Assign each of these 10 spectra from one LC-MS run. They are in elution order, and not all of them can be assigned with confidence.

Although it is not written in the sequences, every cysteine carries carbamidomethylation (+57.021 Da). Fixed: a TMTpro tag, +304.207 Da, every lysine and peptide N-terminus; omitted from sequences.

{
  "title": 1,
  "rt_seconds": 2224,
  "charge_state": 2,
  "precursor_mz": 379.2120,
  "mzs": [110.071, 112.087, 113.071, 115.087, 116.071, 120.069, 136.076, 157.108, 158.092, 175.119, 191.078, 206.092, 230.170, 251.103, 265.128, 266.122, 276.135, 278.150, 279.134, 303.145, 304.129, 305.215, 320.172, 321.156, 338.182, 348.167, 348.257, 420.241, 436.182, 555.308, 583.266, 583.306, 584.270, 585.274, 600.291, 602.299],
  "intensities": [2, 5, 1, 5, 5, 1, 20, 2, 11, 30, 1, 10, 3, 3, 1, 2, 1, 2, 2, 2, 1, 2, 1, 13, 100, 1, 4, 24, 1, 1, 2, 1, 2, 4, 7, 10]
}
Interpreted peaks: -
Peptide matches: no confident match

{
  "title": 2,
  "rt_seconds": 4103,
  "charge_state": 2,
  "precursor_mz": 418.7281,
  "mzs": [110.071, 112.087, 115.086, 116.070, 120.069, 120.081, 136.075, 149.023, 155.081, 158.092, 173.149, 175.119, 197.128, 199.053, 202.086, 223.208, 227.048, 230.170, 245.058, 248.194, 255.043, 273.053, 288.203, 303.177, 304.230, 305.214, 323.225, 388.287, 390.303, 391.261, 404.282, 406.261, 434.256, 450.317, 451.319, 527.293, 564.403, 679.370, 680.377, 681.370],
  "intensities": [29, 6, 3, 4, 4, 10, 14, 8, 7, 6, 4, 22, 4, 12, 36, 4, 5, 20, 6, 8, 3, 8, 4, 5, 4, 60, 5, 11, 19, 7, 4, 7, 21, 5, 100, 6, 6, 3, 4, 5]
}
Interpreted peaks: -
Peptide matches: unknown

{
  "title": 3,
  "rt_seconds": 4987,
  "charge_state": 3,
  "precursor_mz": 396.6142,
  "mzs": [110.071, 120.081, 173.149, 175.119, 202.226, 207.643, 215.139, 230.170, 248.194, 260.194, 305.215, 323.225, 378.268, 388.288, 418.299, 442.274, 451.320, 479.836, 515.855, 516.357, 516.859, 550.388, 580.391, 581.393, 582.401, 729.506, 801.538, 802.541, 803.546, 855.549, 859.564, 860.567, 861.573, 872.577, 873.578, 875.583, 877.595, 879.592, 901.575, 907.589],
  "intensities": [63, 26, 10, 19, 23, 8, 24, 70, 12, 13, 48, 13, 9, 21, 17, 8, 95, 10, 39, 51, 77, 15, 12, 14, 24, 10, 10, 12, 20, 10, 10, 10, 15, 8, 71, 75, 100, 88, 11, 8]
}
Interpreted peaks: -
Peptide matches: no confident match

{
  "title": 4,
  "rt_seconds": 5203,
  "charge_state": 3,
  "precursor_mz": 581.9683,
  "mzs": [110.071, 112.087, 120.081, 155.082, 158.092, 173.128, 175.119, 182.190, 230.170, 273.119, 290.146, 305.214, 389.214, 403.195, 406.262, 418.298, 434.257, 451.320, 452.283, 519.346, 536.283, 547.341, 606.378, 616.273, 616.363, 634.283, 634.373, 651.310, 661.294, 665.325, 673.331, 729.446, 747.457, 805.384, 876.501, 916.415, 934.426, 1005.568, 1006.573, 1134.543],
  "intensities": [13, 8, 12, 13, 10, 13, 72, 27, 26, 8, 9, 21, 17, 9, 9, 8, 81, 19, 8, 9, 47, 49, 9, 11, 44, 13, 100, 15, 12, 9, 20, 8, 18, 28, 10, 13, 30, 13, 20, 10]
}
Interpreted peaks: -
Peptide matches: no reliable match

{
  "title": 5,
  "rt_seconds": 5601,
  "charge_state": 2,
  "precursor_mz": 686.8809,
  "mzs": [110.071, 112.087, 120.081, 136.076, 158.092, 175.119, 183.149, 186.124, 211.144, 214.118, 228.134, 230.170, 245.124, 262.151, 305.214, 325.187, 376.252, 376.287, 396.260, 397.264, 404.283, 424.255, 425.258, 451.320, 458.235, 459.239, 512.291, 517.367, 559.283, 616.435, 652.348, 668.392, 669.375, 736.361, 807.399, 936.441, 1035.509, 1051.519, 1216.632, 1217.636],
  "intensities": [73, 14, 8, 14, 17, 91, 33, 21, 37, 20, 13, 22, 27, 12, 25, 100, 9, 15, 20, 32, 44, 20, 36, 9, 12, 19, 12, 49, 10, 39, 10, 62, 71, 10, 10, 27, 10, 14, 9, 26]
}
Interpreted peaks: -
Peptide matches: unidentified

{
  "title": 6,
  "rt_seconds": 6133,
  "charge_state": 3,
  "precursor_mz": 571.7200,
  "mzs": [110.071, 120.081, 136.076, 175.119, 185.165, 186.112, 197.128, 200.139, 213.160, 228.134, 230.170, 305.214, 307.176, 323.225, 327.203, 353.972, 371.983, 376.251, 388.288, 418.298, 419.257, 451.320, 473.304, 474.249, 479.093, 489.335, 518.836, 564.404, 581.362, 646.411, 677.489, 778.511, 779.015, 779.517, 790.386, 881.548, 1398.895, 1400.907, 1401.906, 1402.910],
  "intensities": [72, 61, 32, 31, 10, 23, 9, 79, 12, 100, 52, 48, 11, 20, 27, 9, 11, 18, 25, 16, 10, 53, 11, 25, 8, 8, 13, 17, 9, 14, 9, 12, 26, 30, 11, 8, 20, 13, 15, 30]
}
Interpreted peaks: 305.214 intact tag | 376.251 b1 | 451.320 y1 | 489.335 b2 | 518.836 b4++ | 564.404 y2 | 677.489 y3
Peptide matches:
  ALKDLLK, 70%
  LAKDLLK, 15%
Another sequence also explains some of the peaks.

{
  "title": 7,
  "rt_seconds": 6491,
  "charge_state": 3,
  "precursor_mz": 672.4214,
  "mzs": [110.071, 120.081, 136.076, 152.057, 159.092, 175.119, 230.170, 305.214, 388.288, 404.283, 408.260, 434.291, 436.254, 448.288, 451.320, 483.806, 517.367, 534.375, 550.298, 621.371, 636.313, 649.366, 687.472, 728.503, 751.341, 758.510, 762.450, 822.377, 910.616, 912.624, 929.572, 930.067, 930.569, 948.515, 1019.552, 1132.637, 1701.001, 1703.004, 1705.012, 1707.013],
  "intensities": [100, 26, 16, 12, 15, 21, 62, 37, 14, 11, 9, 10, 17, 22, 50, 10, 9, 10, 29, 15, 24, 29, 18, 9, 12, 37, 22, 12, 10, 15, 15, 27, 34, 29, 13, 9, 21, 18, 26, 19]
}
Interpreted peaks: 305.214 intact tag | 434.291 y1-NH3 | 451.320 y1 | 534.375 y4++ | 948.515 b6 | 1019.552 b7
Peptide matches:
  AMQEALAKLK, 45%
  VVMEQQLKK, 20%
Another sequence also explains some of the peaks.

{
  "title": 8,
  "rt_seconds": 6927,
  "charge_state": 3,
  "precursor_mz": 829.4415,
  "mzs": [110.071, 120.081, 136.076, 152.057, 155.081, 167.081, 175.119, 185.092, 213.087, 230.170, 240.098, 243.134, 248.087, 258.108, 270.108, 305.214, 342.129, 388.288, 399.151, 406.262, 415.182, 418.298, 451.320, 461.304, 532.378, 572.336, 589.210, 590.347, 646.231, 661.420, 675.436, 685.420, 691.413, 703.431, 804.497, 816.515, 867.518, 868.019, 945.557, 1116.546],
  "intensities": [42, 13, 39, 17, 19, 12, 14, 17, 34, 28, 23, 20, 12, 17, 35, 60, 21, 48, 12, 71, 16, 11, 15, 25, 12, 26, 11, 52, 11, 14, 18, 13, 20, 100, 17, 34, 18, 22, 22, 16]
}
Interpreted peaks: 110.071 imm(H) | 175.119 y1 | 305.214 intact tag | 418.298 b1 | 691.413 b4 | 804.497 b5 | 1116.546 y9
Peptide matches:
  LMAALLHTNTPSINQELCR, 55%

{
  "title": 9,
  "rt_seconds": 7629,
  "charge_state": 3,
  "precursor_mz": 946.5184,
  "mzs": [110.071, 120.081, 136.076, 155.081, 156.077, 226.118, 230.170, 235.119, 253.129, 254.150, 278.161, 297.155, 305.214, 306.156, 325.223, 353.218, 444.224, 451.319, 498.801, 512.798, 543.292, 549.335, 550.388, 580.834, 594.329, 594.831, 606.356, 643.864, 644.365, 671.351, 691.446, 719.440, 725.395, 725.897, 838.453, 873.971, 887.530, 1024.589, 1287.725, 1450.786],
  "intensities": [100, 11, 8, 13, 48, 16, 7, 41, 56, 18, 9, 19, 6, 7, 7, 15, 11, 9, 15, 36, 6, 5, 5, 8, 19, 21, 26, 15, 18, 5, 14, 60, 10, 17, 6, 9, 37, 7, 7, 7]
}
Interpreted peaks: -
Peptide matches: no peptide assigned

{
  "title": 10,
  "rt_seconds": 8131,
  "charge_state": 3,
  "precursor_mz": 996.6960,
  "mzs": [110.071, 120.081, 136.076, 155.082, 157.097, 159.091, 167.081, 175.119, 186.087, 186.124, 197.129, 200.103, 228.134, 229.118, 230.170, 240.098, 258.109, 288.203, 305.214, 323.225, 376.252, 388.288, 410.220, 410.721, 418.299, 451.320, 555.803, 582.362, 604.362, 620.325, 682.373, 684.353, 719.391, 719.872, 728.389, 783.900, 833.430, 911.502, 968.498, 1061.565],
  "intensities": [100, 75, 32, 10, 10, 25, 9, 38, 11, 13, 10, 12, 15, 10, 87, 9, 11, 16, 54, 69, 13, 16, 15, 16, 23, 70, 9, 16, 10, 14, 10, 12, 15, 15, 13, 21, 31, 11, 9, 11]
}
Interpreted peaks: -
Peptide matches: unknown

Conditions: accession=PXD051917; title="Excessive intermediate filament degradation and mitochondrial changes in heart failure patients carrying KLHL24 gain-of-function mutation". The sample was sourced from Homo sapiens. Cleavage enzyme: trypsin. The fragmentation method was HCD, and the measurements were made on Orbitrap Exploris 480.